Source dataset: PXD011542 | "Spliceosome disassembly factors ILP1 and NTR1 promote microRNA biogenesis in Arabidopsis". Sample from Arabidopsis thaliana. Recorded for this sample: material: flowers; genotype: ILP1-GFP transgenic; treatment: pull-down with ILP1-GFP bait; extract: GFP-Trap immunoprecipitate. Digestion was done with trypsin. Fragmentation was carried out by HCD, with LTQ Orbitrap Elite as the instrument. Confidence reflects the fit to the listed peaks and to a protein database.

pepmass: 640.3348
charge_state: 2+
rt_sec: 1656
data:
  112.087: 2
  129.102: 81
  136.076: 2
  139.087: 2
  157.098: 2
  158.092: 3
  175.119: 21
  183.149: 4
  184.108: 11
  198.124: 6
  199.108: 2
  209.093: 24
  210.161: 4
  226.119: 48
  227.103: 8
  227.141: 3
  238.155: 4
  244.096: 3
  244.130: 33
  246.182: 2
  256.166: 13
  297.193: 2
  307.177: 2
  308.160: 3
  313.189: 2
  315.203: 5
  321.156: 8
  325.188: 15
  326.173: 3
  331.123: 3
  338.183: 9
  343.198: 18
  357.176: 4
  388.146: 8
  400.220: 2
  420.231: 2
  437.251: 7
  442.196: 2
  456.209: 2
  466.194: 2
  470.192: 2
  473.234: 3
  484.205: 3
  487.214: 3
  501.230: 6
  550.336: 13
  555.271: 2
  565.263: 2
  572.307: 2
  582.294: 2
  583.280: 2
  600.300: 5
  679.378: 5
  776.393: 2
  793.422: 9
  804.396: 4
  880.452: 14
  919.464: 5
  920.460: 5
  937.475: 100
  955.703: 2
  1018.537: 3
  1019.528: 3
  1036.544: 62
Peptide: DKVGSNELVYR - 0.99
Calculated monoisotopic mass: 1278.6568 Da
Bond coverage: 9 of 10
Precursor neutral mass: 1278.655 Da
Peak annotations:
y1 175.119
y2 338.183
y3 437.251
y4 550.336
y5 679.378
y6 793.422
y7 880.452
y8 937.475
y9 1036.544
b2 244.130
b3 343.198
b4 400.220
y1-NH3 158.092
y2-NH3 321.156
y6-NH3 776.393
y8-H2O 919.464
y9-H2O 1018.537
b2-H2O 226.119
b2-NH3 227.103
b3-H2O 325.188
b3-NH3 326.173
b6-H2O 583.280
a3 315.203
internal VG-CO 129.102
internal VG 157.098
internal SNE 331.123
internal NEL 357.176
internal GSNE 388.146
imm(R-NH3) 112.087
imm(Y) 136.076
y8-H2O isotope 920.460